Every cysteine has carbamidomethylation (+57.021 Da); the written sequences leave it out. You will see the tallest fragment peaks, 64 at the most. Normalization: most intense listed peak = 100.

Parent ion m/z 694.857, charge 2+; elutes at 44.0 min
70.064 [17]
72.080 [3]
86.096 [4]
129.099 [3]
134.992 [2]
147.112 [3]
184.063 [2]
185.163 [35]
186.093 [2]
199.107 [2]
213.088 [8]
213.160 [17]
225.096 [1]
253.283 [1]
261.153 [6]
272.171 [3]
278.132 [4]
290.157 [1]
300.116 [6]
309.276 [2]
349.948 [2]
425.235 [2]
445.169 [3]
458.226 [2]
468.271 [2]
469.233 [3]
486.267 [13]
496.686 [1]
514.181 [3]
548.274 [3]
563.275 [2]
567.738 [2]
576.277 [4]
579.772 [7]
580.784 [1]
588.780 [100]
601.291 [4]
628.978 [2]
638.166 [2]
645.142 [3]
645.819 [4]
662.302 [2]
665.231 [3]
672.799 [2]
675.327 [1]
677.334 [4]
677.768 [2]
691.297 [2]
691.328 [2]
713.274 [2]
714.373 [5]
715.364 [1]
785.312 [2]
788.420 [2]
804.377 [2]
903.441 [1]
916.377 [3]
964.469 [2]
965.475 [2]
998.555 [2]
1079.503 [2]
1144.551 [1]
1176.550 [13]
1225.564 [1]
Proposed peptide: VLPDSYIDPQNK - near certain, 99%
Calculated mass: 1387.6983 Da | Share of listed intensity explained: 72% | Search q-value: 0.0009 | Source protein: MORF/ORRM1/DAG-like MORF domain-containing protein (L484_003751, W9ST80) | Precursor neutral mass: 1387.699 Da | Cleavage: one end was not made by the enzyme | Order not shown by the fragments: V1-L2, S5-Y6, P9-Q10
Peak assignments:
70.064 [17] = imm P
72.080 [3] = imm V
86.096 [4] = imm L/I
129.099 [3] = none
134.992 [2] = none
147.112 [3] = y1
184.063 [2] = none
185.163 [35] = a2
186.093 [2] = none
199.107 [2] = none
213.088 [8] = none
213.160 [17] = b2
225.096 [1] = none
253.283 [1] = none
261.153 [6] = y2
272.171 [3] = none
278.132 [4] = none
290.157 [1] = none
300.116 [6] = internal-PDS
309.276 [2] = none
349.948 [2] = none
425.235 [2] = b4
445.169 [3] = none
458.226 [2] = none
468.271 [2] = none
469.233 [3] = y4-NH3
486.267 [13] = y4
496.686 [1] = none
514.181 [3] = none
548.274 [3] = none
563.275 [2] = none
567.738 [2] = none
576.277 [4] = none
579.772 [7] = y10-H2O^2
580.784 [1] = none
588.780 [100] = y10^2
601.291 [4] = y5
628.978 [2] = none
638.166 [2] = none
645.142 [3] = none
645.819 [4] = none
662.302 [2] = none
665.231 [3] = none
672.799 [2] = none
675.327 [1] = b6
677.334 [4] = none
677.768 [2] = none
691.297 [2] = none
691.328 [2] = none
713.274 [2] = none
714.373 [5] = y6
715.364 [1] = none
785.312 [2] = none
788.420 [2] = b7
804.377 [2] = none
903.441 [1] = b8
916.377 [3] = none
964.469 [2] = y8
965.475 [2] = y8 M+1
998.555 [2] = none
1079.503 [2] = y9
1144.551 [1] = none
1176.550 [13] = y10
1225.564 [1] = b11-NH3

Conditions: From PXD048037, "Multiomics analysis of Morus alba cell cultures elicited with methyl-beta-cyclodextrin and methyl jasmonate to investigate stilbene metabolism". Sampled organism(s): Morus alba. Experimental condition: material: suspension culture cells; extract: total protein, phenol extraction, tryptic digest. Proteolysis: trypsin. Spectra were recorded on 6550 iFunnel Q-TOF LC/MS using CID fragmentation.